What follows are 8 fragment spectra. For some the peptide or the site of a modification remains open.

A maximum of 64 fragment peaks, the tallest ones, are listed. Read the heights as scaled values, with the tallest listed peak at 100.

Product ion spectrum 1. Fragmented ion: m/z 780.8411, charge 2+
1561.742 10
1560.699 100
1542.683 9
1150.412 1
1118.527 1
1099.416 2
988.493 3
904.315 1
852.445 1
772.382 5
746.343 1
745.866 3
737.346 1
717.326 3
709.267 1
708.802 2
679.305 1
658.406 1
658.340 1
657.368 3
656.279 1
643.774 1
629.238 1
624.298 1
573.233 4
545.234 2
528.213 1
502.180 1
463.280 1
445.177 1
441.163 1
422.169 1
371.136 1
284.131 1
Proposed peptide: AGGEEETDDGHSTKK (confidence 0.60) or another sequence or form (confidence 0.40)
Fragment assignments:
463.280,y4
657.368,y6
679.305,y12-H2O++
772.382,y7
904.315,b9

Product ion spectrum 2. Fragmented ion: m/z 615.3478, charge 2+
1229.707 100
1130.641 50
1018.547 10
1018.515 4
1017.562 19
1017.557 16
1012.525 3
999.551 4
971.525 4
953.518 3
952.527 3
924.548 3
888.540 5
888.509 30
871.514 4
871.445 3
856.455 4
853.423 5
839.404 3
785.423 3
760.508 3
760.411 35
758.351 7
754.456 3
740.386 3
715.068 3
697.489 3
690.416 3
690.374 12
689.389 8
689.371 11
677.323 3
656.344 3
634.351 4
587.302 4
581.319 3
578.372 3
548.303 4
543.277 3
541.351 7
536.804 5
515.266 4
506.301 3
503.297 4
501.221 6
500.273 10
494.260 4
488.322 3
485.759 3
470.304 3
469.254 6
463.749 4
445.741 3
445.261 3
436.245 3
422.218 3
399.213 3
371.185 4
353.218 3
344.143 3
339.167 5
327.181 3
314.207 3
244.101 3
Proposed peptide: VLEKAWENLK (confidence 0.99)
Backbone bonds with an ion: 6 of 9
Fragment assignments:
436.245,y7-NH3++
470.304,b4
485.759,b8++
500.273,y8-H2O++
515.266,int(EKAW)
689.371,y5
760.411,y6
888.509,y7
999.551,y8-H2O
1017.557,y8
1130.641,y9
1229.707,precursor

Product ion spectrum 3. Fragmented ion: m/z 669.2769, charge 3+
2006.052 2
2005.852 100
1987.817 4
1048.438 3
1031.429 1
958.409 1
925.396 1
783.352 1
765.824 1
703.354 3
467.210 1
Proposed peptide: (-17.03)-QPSYGRGNDDDDDEQRR (confidence 0.60) or another sequence or form (confidence 0.40)
Fragment assignments:
467.210,y7++
703.354,y5
765.824,y13-NH3++
958.409,b9
1048.438,y8

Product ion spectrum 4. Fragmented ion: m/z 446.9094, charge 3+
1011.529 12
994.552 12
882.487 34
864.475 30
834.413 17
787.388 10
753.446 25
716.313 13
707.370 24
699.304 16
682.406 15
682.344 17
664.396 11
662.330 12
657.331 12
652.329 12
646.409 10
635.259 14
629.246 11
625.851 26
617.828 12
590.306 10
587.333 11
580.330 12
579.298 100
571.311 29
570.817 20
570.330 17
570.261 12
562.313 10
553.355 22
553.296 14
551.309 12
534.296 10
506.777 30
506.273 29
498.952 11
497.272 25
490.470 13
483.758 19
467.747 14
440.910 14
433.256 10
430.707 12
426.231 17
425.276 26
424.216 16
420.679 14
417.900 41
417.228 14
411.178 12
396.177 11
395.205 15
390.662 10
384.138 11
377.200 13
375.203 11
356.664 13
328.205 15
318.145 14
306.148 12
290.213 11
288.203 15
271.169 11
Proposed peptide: AQKEEAEKHLR (confidence 0.99)
Backbone bonds with an ion: 6 of 10
Fragment assignments:
288.203,y2
328.205,b3
440.910,precursor-H2O+++
497.272,y8-H2O++
506.273,y8++
506.777,y8++ isotope
553.355,y4
657.331,b6
664.396,y5-H2O
682.406,y5
753.446,y6
864.475,y7-H2O
882.487,y7
1011.529,y8

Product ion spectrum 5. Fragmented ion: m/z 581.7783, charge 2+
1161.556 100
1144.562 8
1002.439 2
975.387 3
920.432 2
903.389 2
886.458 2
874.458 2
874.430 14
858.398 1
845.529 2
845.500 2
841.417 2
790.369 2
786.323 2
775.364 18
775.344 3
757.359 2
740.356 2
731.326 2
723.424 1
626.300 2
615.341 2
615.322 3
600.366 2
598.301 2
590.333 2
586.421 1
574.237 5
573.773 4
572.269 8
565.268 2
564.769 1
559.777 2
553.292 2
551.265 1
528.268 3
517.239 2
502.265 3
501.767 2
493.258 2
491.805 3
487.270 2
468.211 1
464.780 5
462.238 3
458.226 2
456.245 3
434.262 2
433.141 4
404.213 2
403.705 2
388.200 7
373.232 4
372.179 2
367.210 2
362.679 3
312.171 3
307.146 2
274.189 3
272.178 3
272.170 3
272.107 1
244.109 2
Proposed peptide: C(+57.02)KVC(+57.02)QNTPR (confidence 0.90)
Backbone bonds with an ion: 6 of 8
Fragment assignments:
272.107,b2-NH3
272.170,y2
388.200,b3
487.270,y4
493.258,y8-NH3++
501.767,y8++
502.265,y8++ isotope
598.301,y5-NH3
615.322,y5
775.344,y6
874.430,y7

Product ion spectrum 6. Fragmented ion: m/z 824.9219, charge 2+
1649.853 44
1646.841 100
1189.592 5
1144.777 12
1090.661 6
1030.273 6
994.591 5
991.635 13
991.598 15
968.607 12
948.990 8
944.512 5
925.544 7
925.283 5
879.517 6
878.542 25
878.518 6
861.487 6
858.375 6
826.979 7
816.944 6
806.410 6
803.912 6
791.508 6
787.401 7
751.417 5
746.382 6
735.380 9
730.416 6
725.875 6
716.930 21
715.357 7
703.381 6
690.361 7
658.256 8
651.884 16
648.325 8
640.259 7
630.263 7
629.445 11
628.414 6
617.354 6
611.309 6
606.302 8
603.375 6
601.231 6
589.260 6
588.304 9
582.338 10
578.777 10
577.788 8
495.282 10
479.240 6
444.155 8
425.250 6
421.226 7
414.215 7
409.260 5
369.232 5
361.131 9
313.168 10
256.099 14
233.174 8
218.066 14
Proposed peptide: GC(+57.02)EPDVISYNILLR (confidence 0.90)
Backbone bonds with an ion: 7 of 13
Fragment assignments:
444.155,b4
628.414,y5
630.263,a6
651.884,y11++
658.256,b6
787.401,y13-H2O++
858.375,b8
861.487,y7-NH3
878.518,y7
879.517,y7 isotope
991.598,y8
1090.661,y9

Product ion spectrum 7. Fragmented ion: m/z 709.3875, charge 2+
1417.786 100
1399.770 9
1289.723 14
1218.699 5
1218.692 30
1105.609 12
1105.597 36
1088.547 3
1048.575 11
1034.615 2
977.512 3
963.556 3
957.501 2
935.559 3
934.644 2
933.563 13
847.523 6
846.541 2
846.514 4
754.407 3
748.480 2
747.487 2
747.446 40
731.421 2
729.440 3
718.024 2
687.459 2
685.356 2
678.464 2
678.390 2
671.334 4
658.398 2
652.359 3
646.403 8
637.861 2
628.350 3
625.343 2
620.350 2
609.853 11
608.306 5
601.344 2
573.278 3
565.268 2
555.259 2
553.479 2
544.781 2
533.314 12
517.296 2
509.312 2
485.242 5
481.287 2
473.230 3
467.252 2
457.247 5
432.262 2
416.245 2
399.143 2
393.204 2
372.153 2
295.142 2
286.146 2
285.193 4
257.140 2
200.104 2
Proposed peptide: AGALGDSVTITREK (confidence 0.99)
Backbone bonds with an ion: 10 of 13
Fragment assignments:
200.104,b3
432.262,y3
457.247,a6
485.242,b6
533.314,y4
646.403,y5
729.440,y6-H2O
747.446,y6
846.514,y7
1048.575,y9
1105.597,y10
1218.692,y11
1289.723,y12
1417.786,precursor

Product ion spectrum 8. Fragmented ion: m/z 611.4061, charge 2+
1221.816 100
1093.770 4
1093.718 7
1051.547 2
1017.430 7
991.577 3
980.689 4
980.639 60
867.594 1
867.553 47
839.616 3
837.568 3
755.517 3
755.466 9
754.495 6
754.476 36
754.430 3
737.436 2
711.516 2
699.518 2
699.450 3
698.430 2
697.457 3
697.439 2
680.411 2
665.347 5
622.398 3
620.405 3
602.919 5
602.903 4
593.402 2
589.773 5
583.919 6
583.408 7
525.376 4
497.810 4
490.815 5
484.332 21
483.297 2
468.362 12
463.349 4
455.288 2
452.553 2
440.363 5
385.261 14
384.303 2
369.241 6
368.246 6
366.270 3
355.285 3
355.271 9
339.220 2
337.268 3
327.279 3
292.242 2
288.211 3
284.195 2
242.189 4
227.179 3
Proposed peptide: KLLLGNVVPLR (confidence 0.99)
Backbone bonds with an ion: 9 of 10
Fragment assignments:
227.179,int(LL)
242.189,b2
288.211,y2
327.279,a3
337.268,b3-H2O
355.271,b3
385.261,y3
440.363,a4
468.362,b4
484.332,y4
490.815,y9++
525.376,b5
583.408,y5
602.903,precursor-NH3++
622.398,b6-NH3
680.411,y6-NH3
697.439,y6
737.436,y7-NH3
754.476,y7
837.568,b8
867.553,y8
980.639,y9
1093.718,y10
1221.816,precursor

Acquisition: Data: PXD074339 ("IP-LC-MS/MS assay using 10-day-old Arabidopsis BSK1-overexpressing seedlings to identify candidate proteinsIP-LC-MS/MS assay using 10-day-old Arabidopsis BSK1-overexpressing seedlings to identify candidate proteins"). Sample: Arabidopsis thaliana. Experimental condition: material: seedlings; time: 10 days; extract: anti-GFP immunoprecipitation. Proteolysis was carried out with trypsin. Spectra were acquired by CID fragmentation; the instrument was timsTOF Pro.